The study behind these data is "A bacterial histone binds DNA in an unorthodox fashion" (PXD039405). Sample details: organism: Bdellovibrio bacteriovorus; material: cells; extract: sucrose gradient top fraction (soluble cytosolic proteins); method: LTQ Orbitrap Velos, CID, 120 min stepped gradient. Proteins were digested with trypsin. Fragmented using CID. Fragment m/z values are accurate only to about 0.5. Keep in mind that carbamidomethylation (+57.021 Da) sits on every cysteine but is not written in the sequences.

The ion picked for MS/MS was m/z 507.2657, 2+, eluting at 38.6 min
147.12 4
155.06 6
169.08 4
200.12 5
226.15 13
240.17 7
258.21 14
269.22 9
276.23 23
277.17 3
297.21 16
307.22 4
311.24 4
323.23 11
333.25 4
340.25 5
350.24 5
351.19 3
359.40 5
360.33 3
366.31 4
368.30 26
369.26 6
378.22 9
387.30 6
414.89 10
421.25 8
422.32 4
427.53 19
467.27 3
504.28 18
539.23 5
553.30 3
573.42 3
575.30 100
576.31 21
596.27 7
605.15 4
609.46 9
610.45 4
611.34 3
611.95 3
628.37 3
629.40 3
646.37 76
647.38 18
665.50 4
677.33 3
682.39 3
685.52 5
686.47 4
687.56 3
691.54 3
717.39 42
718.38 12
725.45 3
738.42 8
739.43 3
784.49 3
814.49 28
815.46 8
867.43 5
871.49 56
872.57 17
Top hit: AAGPAAAVEEK (almost certain)
Mass error: -2.0 ppm | Share of listed intensity explained: 76% | Bonds covered: 9 of 10 | Protein: Large ribosomal subunit protein bL12 (rplL, Q6MJ06) | Position in protein: 43-53 | Protein's organism: Bdellovibrio bacteriovorus | Cleavage: one end was not made by the enzyme
What each peak is:
- 147.12: y1
- 276.23: y2
- 504.28: y4
- 575.30: y5
- 646.37: y6
- 717.39: y7
- 814.49: y8
- 871.49: y9
- 200.12: b3
- 297.21: b4
- 368.30: b5
- 609.46: b8
- 738.42: b9
- 867.43: b10
- 258.21: y2-H2O
- 387.30: y3-H2O
- 628.37: y6-H2O
- 629.40: y6-NH3
- 350.24: b5-H2O
- 421.25: b6-H2O
- 269.22: a4
- 340.25: a5
- 369.26: b5 iso1
- 576.31: y5 iso1
- 610.45: b8 iso1
- 647.38: y6 iso1
- 718.38: y7 iso1
- 739.43: b9 iso1
- 815.46: y8 iso1
- 872.57: y9 iso1